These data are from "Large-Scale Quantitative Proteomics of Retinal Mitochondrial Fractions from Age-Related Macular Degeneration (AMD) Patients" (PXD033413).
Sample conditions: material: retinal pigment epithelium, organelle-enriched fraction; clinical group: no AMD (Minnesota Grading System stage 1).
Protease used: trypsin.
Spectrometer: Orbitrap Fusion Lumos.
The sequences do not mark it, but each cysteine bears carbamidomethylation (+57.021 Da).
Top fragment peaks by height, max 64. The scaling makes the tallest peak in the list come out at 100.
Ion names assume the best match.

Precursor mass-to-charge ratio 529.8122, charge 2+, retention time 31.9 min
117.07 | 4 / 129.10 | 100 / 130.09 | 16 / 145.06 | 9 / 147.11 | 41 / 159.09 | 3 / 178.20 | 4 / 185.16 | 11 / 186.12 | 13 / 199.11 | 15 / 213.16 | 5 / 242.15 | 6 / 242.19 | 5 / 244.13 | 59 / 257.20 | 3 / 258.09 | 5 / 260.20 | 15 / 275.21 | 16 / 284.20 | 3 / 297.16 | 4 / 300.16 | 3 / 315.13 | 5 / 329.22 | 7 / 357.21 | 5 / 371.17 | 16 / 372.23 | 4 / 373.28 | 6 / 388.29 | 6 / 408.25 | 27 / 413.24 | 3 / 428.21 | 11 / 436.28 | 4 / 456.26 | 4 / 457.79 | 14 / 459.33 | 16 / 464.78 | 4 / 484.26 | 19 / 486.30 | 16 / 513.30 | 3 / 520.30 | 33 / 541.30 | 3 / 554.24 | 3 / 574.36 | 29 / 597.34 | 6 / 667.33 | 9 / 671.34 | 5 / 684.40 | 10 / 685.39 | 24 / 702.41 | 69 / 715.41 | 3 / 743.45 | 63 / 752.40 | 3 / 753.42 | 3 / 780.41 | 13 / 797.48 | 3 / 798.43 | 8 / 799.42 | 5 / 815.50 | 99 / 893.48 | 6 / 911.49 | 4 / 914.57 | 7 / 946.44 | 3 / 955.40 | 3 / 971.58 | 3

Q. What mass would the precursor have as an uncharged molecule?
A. That works out to 1057.610 Da: (m/z − 1.00728) × 2.

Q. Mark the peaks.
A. 147.11 [y(1) +K], 275.21 [y(2) +K], 388.29 [y(3) +L], 459.33 [y(4) +A], 574.36 [y(5) +D], 702.41 [y(6) +Q], 815.50 [y(7) +I], 408.25 [y(7)++], 914.57 [y(8) +V], 457.79 [y(8)++], 971.58 [y(9) +G], 486.30 [y(9)++], 145.06 [b(2) +SG], 244.13 [b(3) +V], 357.21 [b(4) +I], 671.34 [b(7) +QDA], 129.10 [y(1)-H2O], 130.09 [y(1)-NH3], 257.20 [y(2)-H2O], 684.40 [y(6)-H2O], 685.39 [y(6)-NH3], 797.48 [y(7)-H2O], 117.07 [a(2)], 329.22 [a(4)], 185.16 [int. VI-CO], 213.16 [int. VI], 242.15 [int. IQ], 242.19 [int. LK], 300.16 [int. DAL], 315.13 [int. QDA], 428.21 [int. IQDA]

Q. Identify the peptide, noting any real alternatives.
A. SGVIQDALKK (confidence 0.99)

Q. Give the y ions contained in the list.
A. y1, y2, y3, y4, y5, y6, y7, y8 and y9.

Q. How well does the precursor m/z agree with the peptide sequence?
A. The m/z should be 529.8139 in theory, so the error is -3.1 ppm.

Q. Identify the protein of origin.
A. Kinectin (KTN1, Q86UP2), residues 312 to 321.

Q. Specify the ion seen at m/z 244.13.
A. m/z 244.13, ion b(3), the first 3 residues (SGV), charge 1+.